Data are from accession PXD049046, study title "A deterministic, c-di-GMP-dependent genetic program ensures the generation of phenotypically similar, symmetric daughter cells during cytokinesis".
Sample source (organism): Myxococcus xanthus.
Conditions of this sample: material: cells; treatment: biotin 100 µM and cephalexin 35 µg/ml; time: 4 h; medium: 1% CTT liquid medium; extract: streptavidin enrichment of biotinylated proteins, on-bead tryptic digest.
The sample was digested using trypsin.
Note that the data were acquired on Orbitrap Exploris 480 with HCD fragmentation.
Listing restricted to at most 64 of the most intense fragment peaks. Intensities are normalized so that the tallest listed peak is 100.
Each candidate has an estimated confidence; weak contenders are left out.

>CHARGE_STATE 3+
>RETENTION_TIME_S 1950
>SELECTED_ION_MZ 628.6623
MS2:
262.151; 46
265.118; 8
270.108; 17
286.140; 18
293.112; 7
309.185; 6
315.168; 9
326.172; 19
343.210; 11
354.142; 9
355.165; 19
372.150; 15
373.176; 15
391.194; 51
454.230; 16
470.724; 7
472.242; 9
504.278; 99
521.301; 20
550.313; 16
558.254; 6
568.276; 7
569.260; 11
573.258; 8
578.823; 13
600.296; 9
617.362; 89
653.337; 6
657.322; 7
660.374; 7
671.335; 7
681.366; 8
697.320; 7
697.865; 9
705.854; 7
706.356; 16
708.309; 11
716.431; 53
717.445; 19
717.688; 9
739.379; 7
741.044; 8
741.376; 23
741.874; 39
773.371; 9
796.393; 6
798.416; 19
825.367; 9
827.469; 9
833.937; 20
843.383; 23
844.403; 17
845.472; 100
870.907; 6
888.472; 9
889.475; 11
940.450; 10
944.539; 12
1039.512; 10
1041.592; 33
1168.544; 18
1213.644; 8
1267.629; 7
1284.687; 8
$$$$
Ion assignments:
  262.151 y2
  270.108 GDP internal
  286.140 b3
  309.185 y5^2
  315.168 SVQ internal
  326.172 PVE internal
  355.165 b4-H2O
  372.150 QAGD internal
  373.176 b4
  391.194 y3
  454.230 b5-H2O
  472.242 b5
  504.278 y4
  521.301 y9^2
  600.296 b6
  617.362 y5
  671.335 b7
  697.865 y13-H2O^2
  716.431 y6
  825.367 b9-H2O
  827.469 y7-H2O
  843.383 b9
  845.472 y7
  940.450 b10
  944.539 y8
  1039.512 b11
  1041.592 y9
  1168.544 b12
  1213.644 y11
  1267.629 b13
  1284.687 y12
Shortlist: {"GEVSVQAGDPVEVLLESR": "99%"}
Calculated monoisotopic mass: 1882.9636 Da | Mass error: +0.8 ppm | Intensity explained: 67% | Backbone bonds with an ion: 13 of 17 | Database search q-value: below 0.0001 | Organism: Myxococcus xanthus | Observed mass: 1882.965 Da | Stretches of unproven order: G1-V3, G8-D9, S17-R18